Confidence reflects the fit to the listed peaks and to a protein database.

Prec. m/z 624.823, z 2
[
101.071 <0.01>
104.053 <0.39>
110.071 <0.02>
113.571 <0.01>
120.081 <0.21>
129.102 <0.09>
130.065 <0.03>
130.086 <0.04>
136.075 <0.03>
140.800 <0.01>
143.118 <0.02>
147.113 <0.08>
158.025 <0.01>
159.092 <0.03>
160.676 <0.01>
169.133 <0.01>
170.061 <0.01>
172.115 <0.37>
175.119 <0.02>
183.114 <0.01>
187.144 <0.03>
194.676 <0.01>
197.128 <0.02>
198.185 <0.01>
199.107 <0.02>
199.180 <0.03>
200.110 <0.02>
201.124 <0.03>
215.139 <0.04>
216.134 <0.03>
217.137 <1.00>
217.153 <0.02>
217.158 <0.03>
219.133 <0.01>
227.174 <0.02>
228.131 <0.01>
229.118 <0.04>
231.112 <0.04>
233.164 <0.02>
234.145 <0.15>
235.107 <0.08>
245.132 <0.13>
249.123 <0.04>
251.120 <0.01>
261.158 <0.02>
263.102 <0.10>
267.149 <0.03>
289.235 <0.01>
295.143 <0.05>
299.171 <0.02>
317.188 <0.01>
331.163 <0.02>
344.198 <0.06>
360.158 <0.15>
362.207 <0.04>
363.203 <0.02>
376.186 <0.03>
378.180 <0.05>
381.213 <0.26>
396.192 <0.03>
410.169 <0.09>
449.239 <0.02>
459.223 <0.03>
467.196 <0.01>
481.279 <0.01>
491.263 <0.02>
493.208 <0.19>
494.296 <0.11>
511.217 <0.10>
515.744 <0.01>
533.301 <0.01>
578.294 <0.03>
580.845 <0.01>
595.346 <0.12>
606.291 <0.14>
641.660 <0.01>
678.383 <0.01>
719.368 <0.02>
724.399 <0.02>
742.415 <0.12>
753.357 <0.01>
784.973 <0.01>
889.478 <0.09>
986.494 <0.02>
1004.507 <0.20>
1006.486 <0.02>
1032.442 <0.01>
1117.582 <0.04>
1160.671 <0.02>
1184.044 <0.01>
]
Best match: MLDFFTIFSK
Estimated probability: 0.99
Next best: none found
PTMs: none; Formula: C61H89N11O15S; Explained intensity: 74%; Bond coverage: 9 of 9; Organism: Homo sapiens; Order not fixed by the main ion series: none
Fragment annotation:
104.053 Imm-M
120.081 Imm-F
129.102 y1-H2O
130.086 y1-NH3
147.113 y1
187.144 internal TI-CO
197.128 internal TI-H2O
201.124 internal LD-CO
215.139 internal TI
216.134 y2-H2O
217.137 a2
229.118 internal LD
231.112 internal FT-H2O
233.164 internal IF-CO
234.145 y2
235.107 internal FS
245.132 b2
249.123 internal FT
261.158 internal IF
263.102 internal DF
267.149 internal FF-CO
295.143 internal FF
344.198 internal FTI-H2O
360.158 b3
362.207 internal FTI
363.203 y3-H2O
376.186 internal LDF
378.180 internal FFT-H2O
381.213 y3
396.192 internal FFT
410.169 internal DFF
449.239 internal TIFS
494.296 y4
511.217 internal DFFT
595.346 y5
724.399 y6-H2O
742.415 y6
889.478 y7
986.494 y8-H2O
1004.507 y8
1117.582 y9

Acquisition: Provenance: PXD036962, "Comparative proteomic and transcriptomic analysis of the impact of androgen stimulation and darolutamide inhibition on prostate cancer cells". Derived from Homo sapiens. The sample: strain: VCaP; material: prostate cancer cell line. Proteins were subjected to digestion with trypsin. Precursors were fragmented using HCD; instrument: Q Exactive Plus.